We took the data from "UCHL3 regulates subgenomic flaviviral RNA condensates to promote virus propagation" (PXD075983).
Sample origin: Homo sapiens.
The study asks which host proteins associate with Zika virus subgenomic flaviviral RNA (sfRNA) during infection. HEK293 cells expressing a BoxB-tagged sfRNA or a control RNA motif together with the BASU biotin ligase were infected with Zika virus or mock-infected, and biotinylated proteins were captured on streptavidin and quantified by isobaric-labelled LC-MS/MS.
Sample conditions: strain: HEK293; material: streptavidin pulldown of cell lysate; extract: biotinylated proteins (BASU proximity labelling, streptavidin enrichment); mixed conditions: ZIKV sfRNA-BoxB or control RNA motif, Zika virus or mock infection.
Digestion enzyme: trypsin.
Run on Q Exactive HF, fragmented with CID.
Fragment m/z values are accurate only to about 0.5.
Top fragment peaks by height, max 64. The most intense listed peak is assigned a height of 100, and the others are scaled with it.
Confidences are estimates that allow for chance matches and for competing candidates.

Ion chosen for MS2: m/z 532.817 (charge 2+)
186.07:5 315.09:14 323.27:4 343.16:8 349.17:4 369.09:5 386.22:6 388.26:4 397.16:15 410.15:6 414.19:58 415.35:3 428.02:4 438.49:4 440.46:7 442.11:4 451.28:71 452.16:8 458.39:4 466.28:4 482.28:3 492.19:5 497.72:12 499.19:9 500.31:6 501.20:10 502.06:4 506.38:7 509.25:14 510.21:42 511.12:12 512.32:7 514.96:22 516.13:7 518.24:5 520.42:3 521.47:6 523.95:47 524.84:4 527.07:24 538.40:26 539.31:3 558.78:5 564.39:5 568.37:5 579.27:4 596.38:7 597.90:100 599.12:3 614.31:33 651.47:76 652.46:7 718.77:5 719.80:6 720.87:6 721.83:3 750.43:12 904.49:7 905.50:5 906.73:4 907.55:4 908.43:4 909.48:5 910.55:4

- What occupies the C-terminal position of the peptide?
  Lysine, symbol K.

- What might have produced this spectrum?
  1. ANEVISK[+304.2071] | very high, 99%

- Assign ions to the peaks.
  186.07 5 b2
315.09 14 b3
323.27 4 ?
343.16 8 ?
349.17 4 ?
369.09 5 ?
386.22 6 a4
388.26 4 ?
397.16 15 b4-NH3
410.15 6 ?
414.19 58 b4
415.35 3 b4 iso1
428.02 4 ?
438.49 4 ?
440.46 7 ?
442.11 4 ?
451.28 71 y1
452.16 8 y1 iso1
458.39 4 ?
466.28 4 ?
482.28 3 ?
492.19 5 ?
497.72 12 y6²⁺
499.19 9 a5
500.31 6 ?
501.20 10 ?
502.06 4 ?
506.38 7 ?
509.25 14 b5-H2O
510.21 42 b5-NH3
511.12 12 b5-NH3 iso1
512.32 7 ?
514.96 22 ?
516.13 7 ?
518.24 5 ?
520.42 3 y2-H2O
521.47 6 ?
523.95 47 precursor-H2O²⁺
524.84 4 ?
527.07 24 ?
538.40 26 y2
539.31 3 y2 iso1
558.78 5 ?
564.39 5 ?
568.37 5 ?
579.27 4 ?
596.38 7 ?
597.90 100 ?
599.12 3 ?
614.31 33 b6
651.47 76 y3
652.46 7 y3 iso1
718.77 5 ?
719.80 6 ?
720.87 6 ?
721.83 3 ?
750.43 12 y4
904.49 7 ?
905.50 5 ?
906.73 4 ?
907.55 4 ?
908.43 4 ?
909.48 5 ?
910.55 4 ?

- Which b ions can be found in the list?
  b2, b3, b4 and b6.

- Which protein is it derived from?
  T-complex protein 1 subunit theta (CCT8, P50990), residues 460 to 466.